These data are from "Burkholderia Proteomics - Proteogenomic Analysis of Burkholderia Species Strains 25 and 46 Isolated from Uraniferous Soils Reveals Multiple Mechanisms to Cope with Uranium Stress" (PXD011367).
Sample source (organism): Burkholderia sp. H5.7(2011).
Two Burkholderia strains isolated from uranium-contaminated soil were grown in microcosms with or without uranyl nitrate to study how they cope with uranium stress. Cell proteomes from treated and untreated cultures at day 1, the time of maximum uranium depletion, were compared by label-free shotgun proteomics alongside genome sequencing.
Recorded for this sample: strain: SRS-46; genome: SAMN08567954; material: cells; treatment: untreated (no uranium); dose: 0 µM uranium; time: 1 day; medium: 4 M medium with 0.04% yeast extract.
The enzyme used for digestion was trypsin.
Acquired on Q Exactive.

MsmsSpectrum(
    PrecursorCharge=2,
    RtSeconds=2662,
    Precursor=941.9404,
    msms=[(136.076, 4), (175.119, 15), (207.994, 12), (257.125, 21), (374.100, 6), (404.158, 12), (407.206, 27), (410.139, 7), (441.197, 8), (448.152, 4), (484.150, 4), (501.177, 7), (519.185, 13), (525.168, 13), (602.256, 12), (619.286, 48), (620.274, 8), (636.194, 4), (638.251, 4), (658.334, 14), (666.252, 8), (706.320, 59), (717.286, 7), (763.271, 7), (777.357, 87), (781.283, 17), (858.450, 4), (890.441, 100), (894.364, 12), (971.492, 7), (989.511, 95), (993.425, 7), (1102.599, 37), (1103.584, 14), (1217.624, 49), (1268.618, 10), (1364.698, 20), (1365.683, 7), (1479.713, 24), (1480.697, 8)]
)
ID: AGQM[Oxidation]DFDIVIASPDTMR (0.99)
Modified residues: oxidation on M4
Matched intensity: 87%
Bond coverage: 12 of 16
Order taken from the database: A1-Q3, P13-D14, T15-M16
Fragment assignments:
175.119 y1
257.125 b3
404.158 b4
407.206 y3
410.139 int M[Oxidation]DF
448.152 int GQM[Oxidation]D
501.177 b5-H2O
519.185 b5
525.168 int M[Oxidation]DFD
602.256 y5-NH3
619.286 y5
666.252 b6
706.320 y6
717.286 b7-CH4SO
763.271 b7-H2O
777.357 y7
781.283 b7
890.441 y8
894.364 b8
971.492 y9-H2O
989.511 y9
993.425 b9
1102.599 y10
1217.624 y11
1364.698 y12
1479.713 y13